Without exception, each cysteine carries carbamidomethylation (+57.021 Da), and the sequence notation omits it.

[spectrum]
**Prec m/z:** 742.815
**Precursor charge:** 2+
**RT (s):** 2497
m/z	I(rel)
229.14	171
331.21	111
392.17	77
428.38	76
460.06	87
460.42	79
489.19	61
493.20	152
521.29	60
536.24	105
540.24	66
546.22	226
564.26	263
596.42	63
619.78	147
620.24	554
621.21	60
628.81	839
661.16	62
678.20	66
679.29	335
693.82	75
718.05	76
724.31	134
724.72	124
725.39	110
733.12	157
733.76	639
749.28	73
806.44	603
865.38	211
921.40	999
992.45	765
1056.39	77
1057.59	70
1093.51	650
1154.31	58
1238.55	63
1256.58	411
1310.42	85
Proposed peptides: {"VEYTADGECEGVR": 0.99}
Bond coverage: 10 of 12 | Taxon: Prymnesium parvum | Measured neutral mass: 1483.615 Da | Order not fixed by the main ion series: V1-E2, G11-V12
Marked peaks:
| m/z | ion |
|---|---|
| 331.21 | y3 |
| 460.42 | y4 |
| 620.24 | y5 |
| 749.28 | y6 |
| 806.44 | y7 |
| 921.40 | y8 |
| 992.45 | y9 |
| 1093.51 | y10 |
| 1256.58 | y11 |
| 628.81 | y11++ |
| 229.14 | b2 |
| 392.17 | b3 |
| 493.20 | b4 |
| 564.26 | b5 |
| 679.29 | b6 |
| 865.38 | b8 |
| 1154.31 | b10 |
| 1310.42 | b12 |
| 1238.55 | y11-H2O |
| 619.78 | y11-H2O++ |
| 546.22 | b5-H2O |
| 661.16 | b6-H2O |
| 536.24 | a5 |
| 733.76 | p-H2O++ |
| 621.21 | y5 13C |

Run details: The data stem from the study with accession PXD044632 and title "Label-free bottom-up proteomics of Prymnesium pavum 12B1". The sample is from Prymnesium parvum. The sample: strain: 12B1; material: lyophilized cell pellet; extract: tryptic peptides (urea/SDS lysate). Proteins were digested with trypsin. Acquisition: CID on Orbitrap Fusion. Fragment masses are of low resolution, good to about 0.5 m/z.